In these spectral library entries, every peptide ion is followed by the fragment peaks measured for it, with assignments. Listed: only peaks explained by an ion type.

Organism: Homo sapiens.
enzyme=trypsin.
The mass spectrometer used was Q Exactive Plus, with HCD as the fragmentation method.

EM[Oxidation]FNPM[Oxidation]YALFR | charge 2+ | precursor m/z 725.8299
120.081 (24) [imm F] / 175.118 (12) [y1+] / 259.076 (34) [b2-H2O+] / 277.087 (20) [b2+] / 435.272 (17) [y3+]
457.233 (24) [y7++] / 506.311 (18) [y4+] / 669.376 (27) [y5+] / 849.463 (100) [y7-CH4SO+] / 913.452 (55) [y7+]
963.501 (17) [y8-CH4SO+] / 1027.509 (15) [y8+] / 1110.578 (35) [y9-CH4SO+] / 1174.566 (15) [y9+]
Match confidence: 0.99

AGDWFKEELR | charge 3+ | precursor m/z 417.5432
120.081 (51) [imm F] / 129.066 (15) [b2+] / 158.093 (8) [y1-NH3+] / 159.092 (100) [imm W] / 175.119 (55) [y1+]
274.119 (22) [int. DW-CO] / 276.169 (8) [int. FK] / 288.203 (47) [y2+] / 302.115 (20) [int. DW] / 329.185 (9) [y5-NH3++]
359.135 (11) [int. GDW] / 504.272 (18) [y7++] / 546.287 (57) [y4+] / 561.781 (8) [y8++] / 590.299 (30) [y9++]
674.383 (88) [y5+] / 821.453 (86) [y6+]
Match confidence: 0.99

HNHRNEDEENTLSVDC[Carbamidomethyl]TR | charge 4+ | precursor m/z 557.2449
175.119 (7) [y1+] / 252.109 (11) [b2+] / 436.197 (20) [y3+] / 516.717 (16) [b8++] / 551.226 (34) [y4+]
581.238 (26) [b9++] / 638.259 (45) [b10++] / 650.299 (24) [y5+] / 679.772 (37) [b11-H2O++] / 688.781 (29) [b11++]
737.324 (100) [y6+]
Match confidence: 0.99

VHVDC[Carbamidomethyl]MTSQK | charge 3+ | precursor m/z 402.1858
104.053 (20) [imm M] / 110.071 (15) [imm H] / 129.102 (100) [y1-H2O+] / 130.086 (27) [y1-NH3+] / 133.043 (15) [imm C(cam)]
147.113 (44) [y1+] / 209.140 (21) [a2+] / 237.134 (82) [b2+] / 257.161 (18) [y2-H2O+] / 258.144 (37) [y2-NH3+]
275.171 (16) [y2+] / 336.203 (26) [b3+] / 362.204 (40) [y3+] / 451.229 (35) [b4+] / 463.251 (72) [y4+]
512.191 (23) [int. HVDC[Carbamidomethyl]] / 583.266 (27) [a5+] / 611.257 (49) [b5+]
Match confidence: 0.99